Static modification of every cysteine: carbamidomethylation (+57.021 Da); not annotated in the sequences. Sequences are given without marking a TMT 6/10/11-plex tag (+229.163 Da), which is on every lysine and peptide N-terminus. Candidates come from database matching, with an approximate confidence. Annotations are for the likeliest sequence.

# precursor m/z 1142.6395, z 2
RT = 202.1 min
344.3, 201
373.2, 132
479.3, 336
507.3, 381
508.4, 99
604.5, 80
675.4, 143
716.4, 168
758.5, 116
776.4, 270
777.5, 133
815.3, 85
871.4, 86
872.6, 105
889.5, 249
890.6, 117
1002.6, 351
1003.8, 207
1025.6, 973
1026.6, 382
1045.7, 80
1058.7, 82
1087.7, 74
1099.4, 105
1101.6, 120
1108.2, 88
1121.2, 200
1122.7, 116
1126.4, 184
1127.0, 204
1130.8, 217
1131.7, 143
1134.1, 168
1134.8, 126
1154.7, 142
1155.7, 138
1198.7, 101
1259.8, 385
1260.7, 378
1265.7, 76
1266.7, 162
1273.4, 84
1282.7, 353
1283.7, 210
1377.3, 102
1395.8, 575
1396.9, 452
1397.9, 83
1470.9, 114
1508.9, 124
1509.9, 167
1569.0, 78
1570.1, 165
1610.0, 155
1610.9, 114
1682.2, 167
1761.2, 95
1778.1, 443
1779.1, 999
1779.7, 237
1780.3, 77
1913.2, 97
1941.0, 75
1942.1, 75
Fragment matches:
373.2: y3 +PTR
716.4: y6 +LTE
1025.6: y9 +PLV
1154.7: y10 +E
1282.7: y11 +Q
1395.8: y12 +I
1508.9: y13 +I
1610.0: y14 +T
1778.1: y16 +PA
1941.0: y17 +Y
344.3: b1 +N
507.3: b2 +Y
604.5: b3 +P
675.4: b4 +A
776.4: b5 +T
889.5: b6 +I
1002.6: b7 +I
1130.8: b8 +Q
1259.8: b9 +E
1569.0: b12 +PLV
1265.7: y11-NH3
758.5: b5-H2O
871.4: b6-H2O
872.6: b6-NH3
479.3: a2
508.4: b2 13C
777.5: b5 13C
890.6: b6 13C
1003.8: b7 13C
1026.6: y9 13C
1131.7: b8 13C
1260.7: b9 13C
1283.7: y11 13C
1396.9: y12 13C
1610.9: y14 13C
1942.1: y17 13C
What it could be:
  NYPATIIQEPLVLTEPTR [0.99]
Chemical formula: C101[13C]4H171N24[15N]O31 | Precursor mass error: -1.4 ppm | Matched intensity: 66% | Cleavages seen: 11 of 17 | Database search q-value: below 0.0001 | From protein: Dimethylglycine dehydrogenase, mitochondrial (Dmgdh, Q63342) | Position in protein: 830-847 | Species: Rattus norvegicus | Neutral mass: 2283.264 Da

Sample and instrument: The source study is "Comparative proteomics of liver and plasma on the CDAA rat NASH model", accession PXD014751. Sampled organism(s): Rattus norvegicus. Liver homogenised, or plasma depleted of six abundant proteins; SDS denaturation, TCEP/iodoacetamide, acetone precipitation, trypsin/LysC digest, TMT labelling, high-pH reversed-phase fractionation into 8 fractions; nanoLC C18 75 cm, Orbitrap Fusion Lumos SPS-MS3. Sample conditions: strain: Han Wistar (RjHan:WI); time: 12 weeks on diet; diet: CDAA and CSAA animals mixed in one TMT plex. Proteolysis: trypsin. Fragmentation: CID; instrument: Orbitrap Fusion Lumos. MS2 resolution: low (0.5 m/z tolerance).